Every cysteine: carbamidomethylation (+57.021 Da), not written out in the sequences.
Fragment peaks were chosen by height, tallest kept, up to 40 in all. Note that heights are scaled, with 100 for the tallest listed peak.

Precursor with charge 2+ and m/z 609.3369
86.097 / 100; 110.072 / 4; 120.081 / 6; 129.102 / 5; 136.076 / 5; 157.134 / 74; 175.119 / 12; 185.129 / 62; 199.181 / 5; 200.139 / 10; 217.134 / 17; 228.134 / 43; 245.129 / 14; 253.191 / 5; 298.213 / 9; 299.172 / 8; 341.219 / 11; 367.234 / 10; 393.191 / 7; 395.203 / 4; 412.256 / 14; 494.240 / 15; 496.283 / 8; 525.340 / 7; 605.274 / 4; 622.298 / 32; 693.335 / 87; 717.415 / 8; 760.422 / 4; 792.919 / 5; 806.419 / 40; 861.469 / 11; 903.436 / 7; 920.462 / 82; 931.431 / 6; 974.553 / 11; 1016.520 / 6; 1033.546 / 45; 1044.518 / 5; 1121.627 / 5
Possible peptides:
* AIINLAQTSMR (confidence 99%)
Chemical formula: C51H92N16O16S
Calculated monoisotopic mass: 1216.6598 Da
Error: -0.4 ppm
Explained intensity: 83%
Backbone bonds with an ion: 8 of 10
Measured neutral mass: 1216.659 Da
Order not fixed by the main ion series: A1-I2, S9-M10
Fragment ions: Imm-L/I (86.10), y_6 (693.34), y_8 (920.46), a_2 (157.13), b_2 (185.13), y_9 (1033.55), int. IN (228.13), y_7 (806.42), y_5 (622.30), y_4 (494.24), b_4 (412.26), y_1 (175.12), int. IIN (341.22), int. IN-CO (200.14), b_3 (298.21), int. NLA (299.17), y_3 (393.19), y_8-NH3 (903.44), b_5 (525.34), y_9-NH3 (1016.52), y_7-NH3²⁺ (395.20), y_5-NH3 (605.27)

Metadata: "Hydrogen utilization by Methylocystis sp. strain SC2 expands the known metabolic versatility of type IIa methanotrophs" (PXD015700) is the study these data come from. Organism(s): Methylocystis hydrogenophila. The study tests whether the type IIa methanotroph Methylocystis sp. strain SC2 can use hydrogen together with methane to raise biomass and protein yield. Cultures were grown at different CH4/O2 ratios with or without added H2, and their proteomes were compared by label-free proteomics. The sample: strain: SC2; material: cells. Cleavage enzyme: trypsin. MS used: Q Exactive.